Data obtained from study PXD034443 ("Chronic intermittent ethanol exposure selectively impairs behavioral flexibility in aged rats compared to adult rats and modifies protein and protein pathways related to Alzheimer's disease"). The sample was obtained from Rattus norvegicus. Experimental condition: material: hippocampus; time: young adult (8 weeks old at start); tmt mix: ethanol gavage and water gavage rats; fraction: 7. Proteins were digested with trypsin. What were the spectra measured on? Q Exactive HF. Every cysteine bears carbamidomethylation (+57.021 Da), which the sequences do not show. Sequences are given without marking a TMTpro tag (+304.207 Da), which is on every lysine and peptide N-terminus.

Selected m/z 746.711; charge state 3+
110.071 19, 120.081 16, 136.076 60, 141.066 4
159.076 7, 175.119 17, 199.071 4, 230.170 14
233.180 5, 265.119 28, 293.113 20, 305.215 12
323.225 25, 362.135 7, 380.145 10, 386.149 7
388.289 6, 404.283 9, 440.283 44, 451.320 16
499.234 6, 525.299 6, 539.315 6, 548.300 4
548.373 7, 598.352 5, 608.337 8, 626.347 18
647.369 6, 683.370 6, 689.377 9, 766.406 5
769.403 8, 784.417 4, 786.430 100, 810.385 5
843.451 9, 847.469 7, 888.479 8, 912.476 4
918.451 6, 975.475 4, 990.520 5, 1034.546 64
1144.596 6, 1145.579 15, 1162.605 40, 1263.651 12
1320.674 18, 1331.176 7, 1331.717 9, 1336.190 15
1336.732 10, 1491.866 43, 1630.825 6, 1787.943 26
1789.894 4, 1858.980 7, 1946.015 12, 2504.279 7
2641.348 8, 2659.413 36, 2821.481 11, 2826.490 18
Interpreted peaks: y1 = 175.12 | y5 = 689.38 | y6 = 786.43 | y8 = 1034.55 | y9 = 1162.61 | y10 = 1263.65 | y11 = 1320.67 | b5 = 918.45 | b6 = 975.48 | y6-NH3 = 769.40 | y9-H2O = 1144.60 | y9-NH3 = 1145.58 | a1 = 440.28 | SA-H2O internal = 141.07 | SA internal = 159.08 | PCQ internal = 386.15 | PCQL internal = 499.23 | imm(F) = 120.08 | imm(Y) = 136.08 | tag ion = 305.22
Best hit: YESAYGTQFTPCQLLR, probability 90%
PTMs: only the fixed ones
Theoretical neutral mass: 2237.1111 Da
Explained intensity: 48%
Bonds covered: 7 of 15
Protein's organism: Rattus norvegicus
Order not fixed by the main ion series: Y1-Y5, F9-T10, C12-L15